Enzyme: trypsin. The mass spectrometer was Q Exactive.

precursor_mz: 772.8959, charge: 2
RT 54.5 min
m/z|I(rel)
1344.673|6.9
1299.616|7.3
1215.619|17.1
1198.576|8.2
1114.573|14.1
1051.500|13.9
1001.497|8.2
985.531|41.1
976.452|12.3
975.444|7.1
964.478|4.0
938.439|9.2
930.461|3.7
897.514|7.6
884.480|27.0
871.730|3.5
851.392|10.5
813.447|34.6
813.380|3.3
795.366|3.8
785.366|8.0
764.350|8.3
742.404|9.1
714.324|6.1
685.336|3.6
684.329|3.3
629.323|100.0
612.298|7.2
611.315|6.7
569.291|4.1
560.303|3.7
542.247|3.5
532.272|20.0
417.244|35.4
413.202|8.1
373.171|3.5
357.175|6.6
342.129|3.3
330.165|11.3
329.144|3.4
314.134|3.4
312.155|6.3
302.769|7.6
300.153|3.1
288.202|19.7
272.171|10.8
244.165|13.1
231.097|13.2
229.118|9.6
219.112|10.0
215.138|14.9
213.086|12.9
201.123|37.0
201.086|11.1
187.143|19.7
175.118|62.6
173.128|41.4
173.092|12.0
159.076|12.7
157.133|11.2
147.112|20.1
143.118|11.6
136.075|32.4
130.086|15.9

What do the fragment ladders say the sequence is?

For precursor m/z 772.8959 and charge 2+: neutral mass 1543.777 Da.

y series, read from the C-terminus, beginning at water plus a proton (19.018):
y1 175.118: +156.100 = R
y2 288.202: +113.084 = L/I
y3 417.244: +129.042 = E
y4 532.272: +115.028 = D
y5 629.323: +97.051 = P
y6 742.404: +113.081 = L/I
y7 813.447: +71.043 = A
y8 884.480: +71.033 = A
y9 985.531: +101.051 = T
y10 1114.573: +129.042 = E
y11 1215.619: +101.046 = T
y12 1344.673: +129.054 = E
Step from the last y ion to MH+: 200.11 = perhaps L/I + S, or T + V (order unknown)

b ions in order from the N-terminus, measured from a proton (1.007):
b2 201.123: +200.116 = perhaps L/I + S, or T + V (order unknown)
b3 330.165: +129.042 = E

Reading, N- to C-terminus: {200.116}ETETAALPDELR (unresolved stretches are given as masses). Each L may be isoleucine.

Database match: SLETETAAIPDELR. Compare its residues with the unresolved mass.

SL accounts for the 200.116 gap (calc. 200.116).
The peptide's calculated mass is 1543.773 Da.

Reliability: very high, 99%
What each peak is:
  173.092 internal TA
  173.128 a2
  175.118 y1
  201.123 b2
  213.086 internal PD
  231.097 internal ET
  288.202 y2
  312.155 b3-H2O
  330.165 b3
  342.129 internal PDE
  373.171 internal ETAA
  413.202 b4-H2O
  417.244 y3
  532.272 y4
  542.247 b5-H2O
  611.315 y5-H2O
  612.298 y5-NH3
  629.323 y5
  714.324 b7-H2O
  742.404 y6
  785.366 b8-H2O
  813.447 y7
  884.480 y8
  985.531 y9
  1114.573 y10
  1215.619 y11
  1344.673 y12